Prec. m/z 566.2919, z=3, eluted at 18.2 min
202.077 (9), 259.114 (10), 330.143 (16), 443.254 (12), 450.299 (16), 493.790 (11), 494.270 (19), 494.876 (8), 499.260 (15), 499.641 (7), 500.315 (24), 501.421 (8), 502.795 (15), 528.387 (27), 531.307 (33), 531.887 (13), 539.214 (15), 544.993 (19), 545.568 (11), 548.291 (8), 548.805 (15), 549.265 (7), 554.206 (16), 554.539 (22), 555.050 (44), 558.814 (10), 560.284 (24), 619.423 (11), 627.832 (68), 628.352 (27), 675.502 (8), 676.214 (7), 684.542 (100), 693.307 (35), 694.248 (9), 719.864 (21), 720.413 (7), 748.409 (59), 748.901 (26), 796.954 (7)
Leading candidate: NSGALEK[TMTpro]ENQM[Oxidation]R
How sure: low, 50%
Annotated peaks: 693.307: y(5), 627.832: y(7)++, 748.409: y(10)++, 202.077: b(2), 259.114: b(3), 330.143: b(4), 502.795: b(7)++, 493.790: b(7)-H2O++, 494.270: b(7)-NH3++, 558.814: b(8)-NH3++, 560.284: prec-H2O+++, 748.901: y(10)++ iso1

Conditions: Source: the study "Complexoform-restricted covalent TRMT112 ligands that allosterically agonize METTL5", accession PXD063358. The analysed material came from Homo sapiens. Enzyme: trypsin. The spectra were recorded with CID fragmentation.